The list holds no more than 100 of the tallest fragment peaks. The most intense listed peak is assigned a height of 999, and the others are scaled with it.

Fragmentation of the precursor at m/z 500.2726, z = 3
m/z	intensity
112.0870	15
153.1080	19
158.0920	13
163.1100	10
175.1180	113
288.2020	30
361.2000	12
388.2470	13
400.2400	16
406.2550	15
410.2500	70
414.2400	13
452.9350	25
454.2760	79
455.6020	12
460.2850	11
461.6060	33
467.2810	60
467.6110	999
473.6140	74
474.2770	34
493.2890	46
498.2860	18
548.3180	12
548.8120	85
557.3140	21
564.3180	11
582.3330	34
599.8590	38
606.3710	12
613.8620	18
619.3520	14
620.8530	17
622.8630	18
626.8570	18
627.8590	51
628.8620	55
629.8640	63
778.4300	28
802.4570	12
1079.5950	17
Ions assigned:
* 467.61 = precursor-H3PO4 3+
* 175.12 = y1
* 454.28 = y4-H3PO4
* 410.25 = b5 2+
* 493.29 = b2
* 474.28 = b6 2+
* 582.33 = y5-H3PO4
* 288.20 = y2
* 557.31 = b8-H3PO4 2+
* 498.29 = y9-H3PO4 2+
* 613.86 = b9-H3PO4 2+
* 406.26 = b1
* 112.09 = immonium R-NH3
* 158.09 = y1-NH3
* 414.24 = SLGR internal
* 802.46 = b5-NH3
* 606.37 = b3
Proposed peptide: (itraq8)-TSLGRQPS(ph)LR
Confidence in the match: confident, 99%
Could also be: -
Modified residues: an iTRAQ 8-plex tag on the N-terminus and phosphorylation on S8; Calculated mass: 1497.7971 Da; Error: -0.8 ppm; Explained intensity: 68%; Backbone bonds with an ion: 7 of 9; Protein match: Ubiquitin-like protease family profile domain-containing protein (PHATRDRAFT_44818, B7FVR5); Protein positions: 16-25; Taxon: Phaeodactylum tricornutum; Stretches of unproven order: G4-R5, P7-S8

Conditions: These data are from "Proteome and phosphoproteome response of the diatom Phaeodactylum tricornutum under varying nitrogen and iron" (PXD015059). Biological source: Phaeodactylum tricornutum. The sample: material: cells. Enzymatic digestion was performed using trypsin. MS/MS acquired on LTQ Orbitrap Velos.